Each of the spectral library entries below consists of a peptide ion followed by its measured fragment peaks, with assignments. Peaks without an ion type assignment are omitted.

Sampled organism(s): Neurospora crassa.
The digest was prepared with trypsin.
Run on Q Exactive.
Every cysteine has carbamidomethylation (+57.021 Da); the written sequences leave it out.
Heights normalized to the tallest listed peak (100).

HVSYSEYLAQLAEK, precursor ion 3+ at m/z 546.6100
<peaks>
101.072 (6) [Q immonium]
102.056 (21) [E immonium]
110.072 (94) [H immonium]
129.103 (51) [y1-H2O]
130.087 (15) [y1-NH3]
136.076 (100) [Y immonium]
147.113 (19) [y1]
209.141 (20) [a2]
237.133 (26) [b2]
258.146 (12) [y2-H2O]
313.188 (17) [int(LAQ)]
347.192 (11) [y3]
460.278 (11) [y4]
556.257 (4) [b5-H2O]
659.374 (22) [y6]
685.299 (4) [b6-H2O]
703.306 (21) [b6]
772.453 (5) [y7]
866.377 (6) [b7]
</peaks>
Confidence: 99%

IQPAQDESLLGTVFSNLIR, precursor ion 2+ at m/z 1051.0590
<peaks>
101.071 (11) [Q immonium]
120.081 (9) [F immonium]
141.102 (13) [int(PA-CO)]
169.097 (16) [int(PA)]
173.129 (4) [int(SL-CO)]
175.119 (21) [y1]
200.103 (6) [int(AQ)]
201.123 (4) [int(SL)]
225.123 (13) [b2-NH3]
242.150 (28) [b2]
244.092 (7) [int(QD)]
288.203 (5) [y2]
297.155 (40) [int(QPA)]
315.129 (5) [int(AQD)]
373.135 (5) [int(QDE)]
401.286 (5) [y3]
412.182 (41) [int(PAQD)]
515.333 (5) [y4]
541.224 (17) [int(PAQDE)]
602.362 (13) [y5]
628.255 (11) [int(PAQDES)]
749.432 (27) [y6]
848.498 (16) [y7]
930.503 (5) [y17^2]
949.543 (18) [y8]
985.511 (5) [y18-H2O^2]
988.560 (5) [y9-H2O]
989.534 (5) [y9-NH3]
1006.567 (100) [y9]
1119.650 (54) [y10]
1232.736 (19) [y11]
1319.766 (24) [y12]
1448.805 (10) [y13]
1563.831 (12) [y14]
</peaks>
Confidence: 90%

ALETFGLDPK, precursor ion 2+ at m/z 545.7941
<peaks>
102.055 (12) [E immonium]
120.081 (80) [F immonium]
129.102 (39) [y1-H2O]
130.086 (13) [y1-NH3]
147.113 (25) [y1]
157.133 (100) [a2]
185.128 (41) [b2]
226.155 (15) [y2-H2O]
244.165 (97) [y2]
326.171 (6) [int(LDP)]
359.191 (6) [y3]
433.209 (10) [int(FGLD)]
529.299 (12) [y5]
676.363 (7) [y6]
777.411 (9) [y7]
906.451 (6) [y8]
</peaks>
Confidence: 99%

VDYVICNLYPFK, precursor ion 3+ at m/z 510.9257
<peaks>
120.081 (35) [F immonium]
129.102 (17) [y1-H2O]
130.087 (12) [y1-NH3]
133.043 (24) [C(cam) immonium]
136.076 (100) [Y immonium]
147.113 (24) [y1]
185.165 (9) [int(VI-CO)]
187.108 (9) [a2]
200.139 (5) [int(NL-CO)]
213.160 (6) [int(VI)]
215.103 (12) [b2]
217.133 (27) [int(PF-CO)]
228.134 (5) [int(NL)]
233.128 (7) [int(YP-CO)]
235.144 (13) [int(YV-CO)]
245.128 (14) [int(PF)]
251.102 (11) [int(DY-CO)]
261.123 (5) [int(YP)]
263.138 (9) [int(YV)]
275.080 (6) [int(CN)]
276.170 (5) [y2-H2O]
279.096 (11) [int(DY)]
294.181 (22) [y2]
378.165 (47) [b3]
388.163 (9) [int(ICN)]
391.235 (49) [y3]
449.236 (7) [a4]
477.233 (12) [b4]
554.296 (17) [y4]
</peaks>
Confidence: 99%